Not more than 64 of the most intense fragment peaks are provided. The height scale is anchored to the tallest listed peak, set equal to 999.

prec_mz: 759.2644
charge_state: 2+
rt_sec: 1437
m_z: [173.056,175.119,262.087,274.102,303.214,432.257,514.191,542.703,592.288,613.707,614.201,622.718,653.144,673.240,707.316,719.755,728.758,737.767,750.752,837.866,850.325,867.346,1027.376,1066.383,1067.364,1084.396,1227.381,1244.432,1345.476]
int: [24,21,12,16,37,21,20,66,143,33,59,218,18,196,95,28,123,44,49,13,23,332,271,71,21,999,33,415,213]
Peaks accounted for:
175.119: y1
303.214: y2
432.257: y3
592.288: y4
707.316: y5
867.346: y6
1027.376: y7
514.191: y7^2
1084.396: y8
542.703: y8^2
1244.432: y9
622.718: y9^2
1345.476: y10
673.240: y10^2
173.056: b1
274.102: b2
850.325: y6-NH3
1066.383: y8-H2O
1067.364: y8-NH3
613.707: y9-H2O^2
614.201: y9-NH3^2
750.752: precursor-NH3^2
262.087: internal TC[Carbamidomethyl]
Proposed peptide: [Carbamyl]-ETC[Carbamidomethyl]GC[Carbamidomethyl]C[Carbamidomethyl]DC[Carbamidomethyl]EKR
Conf.: probable
Modifications: carbamylation on the N-terminus, carbamidomethylation on C3, carbamidomethylation on C5, carbamidomethylation on C6 and carbamidomethylation on C8; Molecular formula: C53H88N20O24S4; Calculated monoisotopic mass: 1516.5163 Da; Mass error: -1.4 ppm; Taxon: Homo sapiens; Observed mass: 1516.514 Da; Order not fixed by the main ion series: none

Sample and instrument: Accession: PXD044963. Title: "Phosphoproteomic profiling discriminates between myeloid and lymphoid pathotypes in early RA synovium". Source organism: Homo sapiens. Protease: trypsin. MS instrument: Q Exactive.